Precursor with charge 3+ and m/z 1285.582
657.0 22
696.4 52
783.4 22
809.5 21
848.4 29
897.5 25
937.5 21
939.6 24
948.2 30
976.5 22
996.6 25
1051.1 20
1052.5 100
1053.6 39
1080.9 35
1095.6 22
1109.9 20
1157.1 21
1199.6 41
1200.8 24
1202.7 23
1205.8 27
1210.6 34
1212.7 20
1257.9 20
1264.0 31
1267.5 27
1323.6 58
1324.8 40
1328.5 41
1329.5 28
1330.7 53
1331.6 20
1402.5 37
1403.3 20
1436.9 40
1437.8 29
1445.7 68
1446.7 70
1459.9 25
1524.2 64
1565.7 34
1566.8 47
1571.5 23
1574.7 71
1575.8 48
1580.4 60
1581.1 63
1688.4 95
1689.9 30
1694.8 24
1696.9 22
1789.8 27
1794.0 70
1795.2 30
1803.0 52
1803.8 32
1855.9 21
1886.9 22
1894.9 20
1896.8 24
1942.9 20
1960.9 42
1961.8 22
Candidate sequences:
1) TALESHEDLVDLLEEVTGTDLEDMFDQITDSMDK 99%
PTMs: none
Theoretical neutral mass: 3853.7285 Da
Explained intensity: 70%
Bonds covered: 18 of 33
Neutral mass: 3853.724 Da
Marked peaks:
| m/z | ion |
|---|---|
| 1052.5 | y9 |
| 1688.4 | b30^2 |
| 1574.7 | y13 |
| 1794.0 | b16 |
| 1446.7 | y12 13C |
| 1445.7 | y12 |
| 1580.4 | b28^2 |
| 1330.7 | y11 |
| 696.4 | y6 |
| 1803.0 | y15 |
| 1575.8 | y13 13C |
| 1960.9 | y17 |
| 1328.5 | b24^2 |
| 1199.6 | y10 |
| 1436.9 | b13 |
| 1053.6 | y9 13C |
| 1402.5 | b25^2 |
| 1080.9 | y19^2 |
| 1565.7 | b14 |
| 1803.8 | y15 13C |
| 1795.2 | b16 13C |
| 948.2 | b17^2 |
| 848.4 | b15^2 |
| 1437.8 | b13 13C |
| 1205.8 | b22^2 |
| 897.5 | b16^2 |
| 996.6 | b9 |
| 1459.9 | b26^2 |
| 1694.8 | b15 |
| 1200.8 | y10 13C |
| 1571.5 | b28-18^2 |
| 1961.8 | y17 13C |
| 1886.9 | y16-17 |
| 783.4 | b14^2 |
| 1095.6 | b10 |
| 976.5 | b18^2 |
| 937.5 | y8 |
| 809.5 | y7 |
| 1257.9 | y22-18^2 |
| 1331.6 | y11 13C |
| 1894.9 | b17 |
| 1942.9 | y17-18 |

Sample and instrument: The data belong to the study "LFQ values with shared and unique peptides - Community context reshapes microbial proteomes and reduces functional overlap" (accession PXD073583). Sample conditions: medium: YCFA medium. Enzyme used for proteolysis: trypsin. Fragmentation mode: CID. Fragment m/z values are accurate only to about 0.5.